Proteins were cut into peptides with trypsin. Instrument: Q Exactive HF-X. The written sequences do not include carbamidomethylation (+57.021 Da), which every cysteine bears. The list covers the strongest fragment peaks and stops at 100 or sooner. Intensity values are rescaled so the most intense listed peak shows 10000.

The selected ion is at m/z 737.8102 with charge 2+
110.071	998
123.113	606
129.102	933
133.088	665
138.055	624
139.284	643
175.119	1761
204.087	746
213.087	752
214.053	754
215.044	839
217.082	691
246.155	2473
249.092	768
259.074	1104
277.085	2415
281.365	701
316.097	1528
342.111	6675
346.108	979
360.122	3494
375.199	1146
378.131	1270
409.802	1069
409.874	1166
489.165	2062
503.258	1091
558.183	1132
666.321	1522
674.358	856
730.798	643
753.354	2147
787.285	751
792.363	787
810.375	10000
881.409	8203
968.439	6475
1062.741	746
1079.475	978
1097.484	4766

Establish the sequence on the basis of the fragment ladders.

The uncharged mass of the precursor at m/z 737.8102 (2+) is 1473.606 Da.

y ions in order from the C-terminus, measured from water plus a proton (19.018):
y1 175.119: +156.101 = R
y2 246.155: +71.036 = A
y3 375.199: +129.044 = E
y4 503.258: +128.059 = Q
y5 666.321: +163.063 = Y
y6 753.354: +87.033 = S
y7 810.375: +57.021 = G
y8 881.409: +71.034 = A
y9 968.439: +87.030 = S
y10 1097.484: +129.045 = E
Last y ion to whole peptide (MH+): 377.13 = a gap (residues unknown)

Reading, N- to C-terminus: [377.13]ESAGSYQEAR (unresolved stretches are given as masses).

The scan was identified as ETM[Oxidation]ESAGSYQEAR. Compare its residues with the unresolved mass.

377.13 = ETM[Oxidation] (calculated 377.126)
Whole peptide: calculated 1473.604 Da, measured 1473.606.

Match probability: 99%
Explained peaks: 175.12 y1, 246.16 y2, 375.20 y3, 503.26 y4, 666.32 y5, 753.35 y6, 810.38 y7, 881.41 y8, 968.44 y9, 1097.48 y10, 378.13 b3, 792.36 y7-H2O, 1079.48 y10-H2O, 213.09 b2-H2O, 360.12 b3-H2O, 489.17 b4-H2O, 217.08 internal ES, 249.09 internal TM[Oxidation], 259.07 internal M[Oxidation]E-H2O, 277.09 internal M[Oxidation]E